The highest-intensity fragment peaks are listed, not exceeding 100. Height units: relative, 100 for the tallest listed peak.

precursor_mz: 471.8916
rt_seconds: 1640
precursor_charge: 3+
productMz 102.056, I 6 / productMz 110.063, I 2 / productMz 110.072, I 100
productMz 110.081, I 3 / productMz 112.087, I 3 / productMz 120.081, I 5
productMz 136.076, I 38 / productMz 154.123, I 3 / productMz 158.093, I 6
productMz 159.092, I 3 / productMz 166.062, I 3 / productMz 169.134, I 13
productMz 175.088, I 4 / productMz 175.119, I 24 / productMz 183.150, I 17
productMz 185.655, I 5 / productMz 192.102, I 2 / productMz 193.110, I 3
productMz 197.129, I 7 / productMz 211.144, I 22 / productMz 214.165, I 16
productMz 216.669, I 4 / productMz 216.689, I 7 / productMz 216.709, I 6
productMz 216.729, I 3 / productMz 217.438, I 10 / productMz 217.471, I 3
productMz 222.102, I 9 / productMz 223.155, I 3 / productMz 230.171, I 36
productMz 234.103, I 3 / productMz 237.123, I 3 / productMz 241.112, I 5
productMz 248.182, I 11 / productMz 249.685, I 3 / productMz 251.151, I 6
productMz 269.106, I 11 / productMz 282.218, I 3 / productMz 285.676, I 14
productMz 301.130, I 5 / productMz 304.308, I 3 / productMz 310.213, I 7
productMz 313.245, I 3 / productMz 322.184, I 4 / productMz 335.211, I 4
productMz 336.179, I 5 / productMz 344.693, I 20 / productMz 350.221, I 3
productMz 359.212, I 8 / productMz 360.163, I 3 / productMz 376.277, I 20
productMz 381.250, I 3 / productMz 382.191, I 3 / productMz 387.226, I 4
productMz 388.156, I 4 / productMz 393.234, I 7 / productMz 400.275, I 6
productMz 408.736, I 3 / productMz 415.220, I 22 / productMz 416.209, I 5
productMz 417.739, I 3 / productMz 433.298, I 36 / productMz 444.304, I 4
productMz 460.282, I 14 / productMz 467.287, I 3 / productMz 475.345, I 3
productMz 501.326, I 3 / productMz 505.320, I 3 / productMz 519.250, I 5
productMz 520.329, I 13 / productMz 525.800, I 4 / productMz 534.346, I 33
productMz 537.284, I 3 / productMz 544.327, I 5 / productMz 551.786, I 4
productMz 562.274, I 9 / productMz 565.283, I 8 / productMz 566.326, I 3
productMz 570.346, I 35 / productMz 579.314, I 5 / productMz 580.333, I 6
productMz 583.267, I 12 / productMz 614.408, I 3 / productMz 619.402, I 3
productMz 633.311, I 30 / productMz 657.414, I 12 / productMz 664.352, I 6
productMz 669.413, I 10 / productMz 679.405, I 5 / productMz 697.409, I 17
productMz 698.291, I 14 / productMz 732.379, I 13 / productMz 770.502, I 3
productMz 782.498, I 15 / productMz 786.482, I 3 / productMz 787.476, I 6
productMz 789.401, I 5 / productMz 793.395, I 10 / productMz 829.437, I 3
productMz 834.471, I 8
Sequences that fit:
1. (tmt)-YWHDTC(cam)FR - 0.99
Mods: a TMT 6/10/11-plex tag on the N-terminus and carbamidomethylation on C6; Chemical formula: C62[13C]4H89N16[15N]O16S; Monoisotopic mass: 1412.6498 Da; Explained intensity: 27%; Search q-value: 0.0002; Species: Rattus norvegicus; Order not fixed by the main ion series: T5-C6
Labelled peaks: 110.07 H immonium | 112.09 R-NH3 immonium | 120.08 F immonium | 136.08 Y immonium | 158.09 y1-NH3 | 159.09 W immonium | 175.12 y1 | 230.17 tag ion | 322.18 y2 | 393.23 b1 | 579.31 b2 | 583.27 y4 | 698.29 y5

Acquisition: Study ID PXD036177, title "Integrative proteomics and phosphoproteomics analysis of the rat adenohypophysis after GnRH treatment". Species sampled: Rattus norvegicus. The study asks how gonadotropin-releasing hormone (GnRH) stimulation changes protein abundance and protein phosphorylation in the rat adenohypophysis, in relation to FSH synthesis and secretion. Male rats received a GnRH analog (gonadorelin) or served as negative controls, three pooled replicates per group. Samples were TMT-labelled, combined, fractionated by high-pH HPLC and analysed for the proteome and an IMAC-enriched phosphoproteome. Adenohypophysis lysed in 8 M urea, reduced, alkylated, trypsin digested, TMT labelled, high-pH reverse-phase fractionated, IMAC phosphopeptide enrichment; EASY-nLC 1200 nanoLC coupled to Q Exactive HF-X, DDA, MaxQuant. Recorded for this sample: material: adenohypophysis; multiplexed conditions: negative control and GnRH (gonadorelin) treated. The proteins were cleaved with trypsin. Fragmentation: HCD.